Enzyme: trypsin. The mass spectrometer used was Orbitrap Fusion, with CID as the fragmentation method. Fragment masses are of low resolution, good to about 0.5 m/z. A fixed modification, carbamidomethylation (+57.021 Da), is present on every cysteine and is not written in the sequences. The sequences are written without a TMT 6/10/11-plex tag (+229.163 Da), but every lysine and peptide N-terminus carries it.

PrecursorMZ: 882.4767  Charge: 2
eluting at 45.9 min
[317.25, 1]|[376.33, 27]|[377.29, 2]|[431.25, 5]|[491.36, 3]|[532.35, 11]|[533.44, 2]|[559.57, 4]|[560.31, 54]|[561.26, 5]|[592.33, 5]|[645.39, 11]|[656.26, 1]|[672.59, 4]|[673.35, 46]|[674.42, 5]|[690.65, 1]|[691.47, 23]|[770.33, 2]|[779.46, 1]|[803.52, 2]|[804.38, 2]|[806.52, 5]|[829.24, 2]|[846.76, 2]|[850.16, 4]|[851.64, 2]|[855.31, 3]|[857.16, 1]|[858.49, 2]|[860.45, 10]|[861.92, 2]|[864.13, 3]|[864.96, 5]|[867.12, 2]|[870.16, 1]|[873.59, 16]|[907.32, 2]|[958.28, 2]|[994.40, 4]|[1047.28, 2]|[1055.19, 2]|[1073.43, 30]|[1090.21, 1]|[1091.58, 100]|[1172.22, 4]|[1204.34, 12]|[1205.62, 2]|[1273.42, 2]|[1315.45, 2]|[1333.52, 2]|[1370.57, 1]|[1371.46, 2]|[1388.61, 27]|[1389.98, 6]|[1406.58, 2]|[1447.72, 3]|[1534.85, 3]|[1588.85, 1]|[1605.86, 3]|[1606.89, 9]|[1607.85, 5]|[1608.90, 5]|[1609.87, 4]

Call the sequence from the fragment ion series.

Charge 2+ and m/z 882.4767 put the neutral mass of the precursor at 1762.939 Da.

y series from the C-terminal end, starting value H2O + H+ (19.018):
y1 376.33: +357.31 = K(+229.16)
y2 491.36: +115.03 = D
y3 592.33: +100.97 = T
y4 691.47: +99.14 = V
y5 806.52: +115.05 = D
y6 907.32: +100.80 = T
y7 994.40: +87.08 = S
y8 1091.58: +97.18 = P
y9 1204.34: +112.76 = L/I
y11 1447.72: +243.38 = a gap consistent with D + Q, or E + N, or G + W, or R + S
From: last y ion; to: whole peptide (MH+); difference: 316.23 = S with the terminal +229.16

The b-ion series, read from the N-terminus, with a start of 1.007 (one proton):
b2 431.25: +430.24 = a gap consistent with N + S, after taking off the terminal +229.16
b3 560.31: +129.06 = E
b4 673.35: +113.04 = L/I
b? 1073.43: +400.08 = residues left unassigned
b? 1388.61: +315.18 = a gap consistent with E + W
Mass difference, last b ion to MH+ minus H2O: 357.33 = K(+229.16)

Between the cleavages of b 431.25 and y 1447.72, by the precursor mass: 114.02 = N

matched_peptide = SNEIPSTDVTDK; calculated_mass = 1762.935 Da. Telling L from I takes more than these masses.

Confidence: 0.99
What each peak is: y1 at 376.33; y1 13C at 377.29; b2 at 431.25; y2 at 491.36; a3 at 532.35; b3 at 560.31; b3 13C at 561.26; y3 at 592.33; a4 at 645.39; b4 at 673.35; y4 at 691.47; y5 at 806.52; prec-H2O(2+) at 873.59; y6 at 907.32; y7 at 994.40; b8 at 1073.43; y8 at 1091.58; y9 at 1204.34; b11 at 1388.61; y11 at 1447.72